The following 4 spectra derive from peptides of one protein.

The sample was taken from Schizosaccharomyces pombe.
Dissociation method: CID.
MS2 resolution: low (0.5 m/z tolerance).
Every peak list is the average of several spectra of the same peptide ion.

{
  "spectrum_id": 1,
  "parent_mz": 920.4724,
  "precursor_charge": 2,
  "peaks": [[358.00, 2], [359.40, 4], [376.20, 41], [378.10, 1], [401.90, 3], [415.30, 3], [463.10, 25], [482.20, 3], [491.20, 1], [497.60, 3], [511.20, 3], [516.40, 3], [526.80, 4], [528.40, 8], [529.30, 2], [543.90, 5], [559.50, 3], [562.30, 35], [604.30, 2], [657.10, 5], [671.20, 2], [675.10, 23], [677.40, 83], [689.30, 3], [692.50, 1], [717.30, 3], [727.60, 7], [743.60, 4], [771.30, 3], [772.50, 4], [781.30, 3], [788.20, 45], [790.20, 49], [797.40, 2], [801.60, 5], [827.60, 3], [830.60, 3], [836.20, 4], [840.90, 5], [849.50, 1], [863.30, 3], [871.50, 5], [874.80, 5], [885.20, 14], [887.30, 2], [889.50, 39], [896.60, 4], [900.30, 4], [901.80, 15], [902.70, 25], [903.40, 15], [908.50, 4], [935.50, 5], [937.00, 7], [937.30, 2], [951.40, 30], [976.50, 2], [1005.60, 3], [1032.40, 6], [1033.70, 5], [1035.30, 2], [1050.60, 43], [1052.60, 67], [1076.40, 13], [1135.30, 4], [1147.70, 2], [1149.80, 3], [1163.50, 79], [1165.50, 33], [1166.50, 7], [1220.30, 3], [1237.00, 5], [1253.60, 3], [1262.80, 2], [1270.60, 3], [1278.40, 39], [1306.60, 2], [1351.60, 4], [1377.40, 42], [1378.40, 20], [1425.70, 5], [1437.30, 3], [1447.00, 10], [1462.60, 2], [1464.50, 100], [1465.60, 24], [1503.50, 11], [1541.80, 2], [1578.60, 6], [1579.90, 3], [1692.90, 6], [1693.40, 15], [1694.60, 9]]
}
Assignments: b13 at 1464.50 | y7 at 677.40 | b10 at 1163.50 | y10 at 1052.60 | y8 at 790.20 | b7 at 788.20 | b9 at 1050.60 | b12 at 1377.40 | y4 at 376.20 | y12 at 1278.40 | y9 at 889.50 | y6 or b5 at 562.30 | y11 at 1165.50 | b8 at 951.40 | y5 at 463.10 | b13 isotope at 1465.60 | b6 at 675.10 | b12 isotope at 1378.40 | b14-H2O at 1503.50 | y11 isotope at 1166.50 | b9-H2O at 1032.40 | b15 at 1578.60 | b6-H2O at 657.10 | y13 at 1425.70 | y10^2+ at 526.80 | y10-NH3 at 1035.30
Candidate peptides:
  DLADFIIYVIDVSGGDK	secure

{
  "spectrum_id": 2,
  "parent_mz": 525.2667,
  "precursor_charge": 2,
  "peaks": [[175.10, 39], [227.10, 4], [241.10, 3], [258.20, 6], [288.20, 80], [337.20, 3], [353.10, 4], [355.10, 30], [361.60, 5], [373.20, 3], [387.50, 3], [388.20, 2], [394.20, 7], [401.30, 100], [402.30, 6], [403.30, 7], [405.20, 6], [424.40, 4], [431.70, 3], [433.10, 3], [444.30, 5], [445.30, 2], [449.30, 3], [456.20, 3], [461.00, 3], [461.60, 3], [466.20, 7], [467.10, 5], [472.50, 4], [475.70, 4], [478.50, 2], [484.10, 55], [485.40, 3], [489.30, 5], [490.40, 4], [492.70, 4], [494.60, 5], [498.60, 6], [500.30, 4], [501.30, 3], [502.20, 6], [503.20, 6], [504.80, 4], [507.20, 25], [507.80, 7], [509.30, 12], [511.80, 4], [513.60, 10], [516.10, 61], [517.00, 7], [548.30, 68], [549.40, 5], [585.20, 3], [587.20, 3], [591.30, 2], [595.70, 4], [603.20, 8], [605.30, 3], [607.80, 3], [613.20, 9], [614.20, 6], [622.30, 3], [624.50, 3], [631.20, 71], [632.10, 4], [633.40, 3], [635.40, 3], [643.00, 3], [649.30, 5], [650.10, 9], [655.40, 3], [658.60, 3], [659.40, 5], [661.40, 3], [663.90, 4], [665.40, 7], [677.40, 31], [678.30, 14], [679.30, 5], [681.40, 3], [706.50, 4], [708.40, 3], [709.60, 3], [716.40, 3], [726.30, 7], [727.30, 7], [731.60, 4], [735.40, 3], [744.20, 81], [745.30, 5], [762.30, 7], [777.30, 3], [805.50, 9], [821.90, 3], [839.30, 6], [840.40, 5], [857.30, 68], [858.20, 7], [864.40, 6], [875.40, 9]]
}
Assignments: y3 at 401.30 | y2 at 288.20 | b5-H2O at 631.20 | y4 at 548.30 | precursor-H2O^2+ at 516.10 | b4-H2O at 484.10 | y1 at 175.10 | y5 at 677.40 | b3-H2O at 355.10 | y5 isotope at 678.30 | y6 at 805.50 | b7 at 875.40 | b6 at 762.30 | b4 at 502.20 | y3 isotope at 402.30 | b5 at 649.30 | y4 isotope at 549.40 | y5-H2O at 659.40 | b5-H2O isotope at 632.10 | b2-H2O at 227.10 | b3 at 373.20
Candidate peptides:
  EDQEFLIR	secure

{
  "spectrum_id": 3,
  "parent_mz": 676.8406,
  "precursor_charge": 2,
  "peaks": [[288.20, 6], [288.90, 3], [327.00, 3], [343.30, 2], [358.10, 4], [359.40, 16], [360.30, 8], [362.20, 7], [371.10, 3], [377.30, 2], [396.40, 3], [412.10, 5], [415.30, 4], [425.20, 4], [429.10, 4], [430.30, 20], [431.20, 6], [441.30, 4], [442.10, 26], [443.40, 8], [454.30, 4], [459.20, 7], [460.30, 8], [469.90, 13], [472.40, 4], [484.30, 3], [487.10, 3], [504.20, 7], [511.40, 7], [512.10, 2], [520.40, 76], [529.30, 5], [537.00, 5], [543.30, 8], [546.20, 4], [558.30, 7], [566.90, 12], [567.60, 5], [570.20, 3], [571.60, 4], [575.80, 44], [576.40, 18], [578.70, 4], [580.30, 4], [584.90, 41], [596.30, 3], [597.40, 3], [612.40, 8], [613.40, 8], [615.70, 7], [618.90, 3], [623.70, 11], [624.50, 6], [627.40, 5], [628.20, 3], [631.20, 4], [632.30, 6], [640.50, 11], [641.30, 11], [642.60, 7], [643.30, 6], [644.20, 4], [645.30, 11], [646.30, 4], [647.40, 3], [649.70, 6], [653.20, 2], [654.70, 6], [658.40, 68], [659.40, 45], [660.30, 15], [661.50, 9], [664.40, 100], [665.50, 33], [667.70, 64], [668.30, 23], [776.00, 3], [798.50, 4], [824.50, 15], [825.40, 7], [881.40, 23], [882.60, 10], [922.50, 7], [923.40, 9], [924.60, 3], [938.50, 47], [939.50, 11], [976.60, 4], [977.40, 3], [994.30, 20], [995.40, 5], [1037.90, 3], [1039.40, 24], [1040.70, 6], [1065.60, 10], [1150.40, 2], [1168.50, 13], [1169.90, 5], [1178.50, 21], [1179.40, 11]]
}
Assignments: y6 at 664.40 | y10^2+ at 520.40 | precursor-H2O^2+ at 667.70 | y9 at 938.50 | y11^2+ at 584.90 | y6 isotope at 665.50 | y10 at 1039.40 | y8 at 881.40 | b12 at 1178.50 | b10 at 994.30 | y4 at 430.30 | y3 at 359.40 | y7 at 824.50 | y11 at 1168.50 | y9^2+ at 469.90 | y9 isotope at 939.50 | b12 isotope at 1179.40 | y8 isotope at 882.60 | b11 at 1065.60 | b9 at 923.40 | y7 isotope at 825.40 | y2 at 288.20 | y4 isotope at 431.20 | b10 isotope at 995.40 | b6 at 529.30 | b5-H2O at 454.30 | b4 at 415.30 | b9 isotope at 924.60
Candidate peptides:
  AIETGGC(cam)PHAAIR	secure

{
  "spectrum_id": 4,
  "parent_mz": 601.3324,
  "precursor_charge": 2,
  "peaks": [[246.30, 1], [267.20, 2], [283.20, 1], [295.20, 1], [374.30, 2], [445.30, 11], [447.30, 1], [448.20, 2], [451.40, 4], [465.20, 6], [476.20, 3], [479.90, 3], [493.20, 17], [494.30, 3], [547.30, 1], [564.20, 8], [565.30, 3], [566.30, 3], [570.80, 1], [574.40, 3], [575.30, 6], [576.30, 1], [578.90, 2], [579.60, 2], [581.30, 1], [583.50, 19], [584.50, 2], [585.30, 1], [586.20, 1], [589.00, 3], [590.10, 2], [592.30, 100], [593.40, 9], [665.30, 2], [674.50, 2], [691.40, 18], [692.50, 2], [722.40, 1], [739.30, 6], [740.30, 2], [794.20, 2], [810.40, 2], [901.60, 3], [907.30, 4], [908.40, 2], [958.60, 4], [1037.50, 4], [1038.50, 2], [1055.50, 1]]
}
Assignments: y6 at 691.40 | b5-H2O at 493.20 | y4 at 445.30 | y5-NH3 at 575.30 | b7-H2O at 739.30 | y8^2+ at 451.40 | b10-H2O at 1037.50 | y9 at 958.60 | y5-H2O at 574.40 | y9^2+ at 479.90 | y8 at 901.60 | y6 isotope at 692.50 | y3 at 374.30 | y5-NH3 isotope at 576.30
Candidate peptides:
  ENGPIVFAQVK	secure

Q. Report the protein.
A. Uncharacterized urease accessory protein ureG-like (SPCPB16A4.05c, Q96WV0).

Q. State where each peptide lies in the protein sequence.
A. EDQEFLIR (127-134), AIETGGCPHAAIR (145-157), DLADFIIYVIDVSGGDK (195-211), ENGPIVFAQVK (253-263).

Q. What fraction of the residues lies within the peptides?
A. Out of 286 residues, 49; that is 17%.